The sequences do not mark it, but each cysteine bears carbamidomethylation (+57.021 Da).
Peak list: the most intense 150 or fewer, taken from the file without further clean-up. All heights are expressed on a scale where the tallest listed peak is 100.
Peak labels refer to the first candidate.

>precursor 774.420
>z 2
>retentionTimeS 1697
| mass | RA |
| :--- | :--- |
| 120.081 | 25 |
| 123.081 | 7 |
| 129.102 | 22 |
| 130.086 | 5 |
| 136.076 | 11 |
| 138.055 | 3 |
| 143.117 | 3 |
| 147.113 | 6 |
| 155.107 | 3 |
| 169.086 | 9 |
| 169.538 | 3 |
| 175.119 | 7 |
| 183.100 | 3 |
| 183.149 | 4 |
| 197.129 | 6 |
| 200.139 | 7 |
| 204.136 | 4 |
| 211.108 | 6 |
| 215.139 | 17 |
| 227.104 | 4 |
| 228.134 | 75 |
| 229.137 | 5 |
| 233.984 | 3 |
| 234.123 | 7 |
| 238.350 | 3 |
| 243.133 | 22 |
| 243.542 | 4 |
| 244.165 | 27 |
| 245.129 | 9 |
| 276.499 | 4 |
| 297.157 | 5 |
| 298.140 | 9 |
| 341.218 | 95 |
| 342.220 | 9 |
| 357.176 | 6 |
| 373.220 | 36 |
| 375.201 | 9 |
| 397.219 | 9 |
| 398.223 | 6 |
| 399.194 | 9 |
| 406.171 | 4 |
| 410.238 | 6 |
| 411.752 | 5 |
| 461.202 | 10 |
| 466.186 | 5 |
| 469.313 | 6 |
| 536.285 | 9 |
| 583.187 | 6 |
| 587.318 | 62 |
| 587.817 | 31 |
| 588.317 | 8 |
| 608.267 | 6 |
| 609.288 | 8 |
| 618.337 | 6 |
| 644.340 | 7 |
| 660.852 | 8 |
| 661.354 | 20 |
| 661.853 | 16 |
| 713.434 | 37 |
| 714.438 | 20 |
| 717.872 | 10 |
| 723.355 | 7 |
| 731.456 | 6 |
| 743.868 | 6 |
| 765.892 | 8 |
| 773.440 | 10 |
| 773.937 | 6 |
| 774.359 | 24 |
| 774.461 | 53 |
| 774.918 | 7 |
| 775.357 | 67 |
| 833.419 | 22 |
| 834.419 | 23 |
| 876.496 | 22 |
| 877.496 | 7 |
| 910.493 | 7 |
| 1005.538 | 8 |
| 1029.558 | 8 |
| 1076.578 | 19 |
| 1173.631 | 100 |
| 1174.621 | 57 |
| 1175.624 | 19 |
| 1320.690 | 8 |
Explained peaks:
147.113 y_1 +K
244.165 y_2 +P
341.218 y_3 +P
469.313 y_4 +K
713.434 y_6 +PF
876.496 y_7 +Y
1005.538 y_8 +E
1076.578 y_9 +A
1173.631 y_10 +P
587.318 y_10^2+
1320.690 y_11 +F
660.852 y_11^2+
717.872 y_12^2+ +N
228.134 b_2 +IN
375.201 b_3 +F
129.102 y_1-H2O
130.086 y_1-NH3
211.108 b_2-NH3
200.139 a_2
245.129 FP internal
298.140 PAE internal
373.220 PFK internal
461.202 PAEY internal
536.285 YPFK internal
120.081 imm F
136.076 imm Y
229.137 b_2 M+1
342.220 y_3 M+1
587.817 y_10^2+ M+1
588.317 y_10^2+ M+2
714.438 y_6 M+1
877.496 y_7 M+1
Top hit: INFPAEYPFKPPK
Probability: 0.99
Other contenders: none
Explained intensity: 56%; Bonds covered: 11 of 12; From protein: Ubiquitin-conjugating enzyme E2 L3 (UBE2L3, P68036); Position in protein: 55-67; Measured neutral mass: 1546.825 Da; Residues the ladder does not order: P8-F9

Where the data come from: The specimen is from Homo sapiens. Sample conditions: run type: fraction series; strain: HEK293; material: cells; fraction: 16. The method of fragmentation was HCD.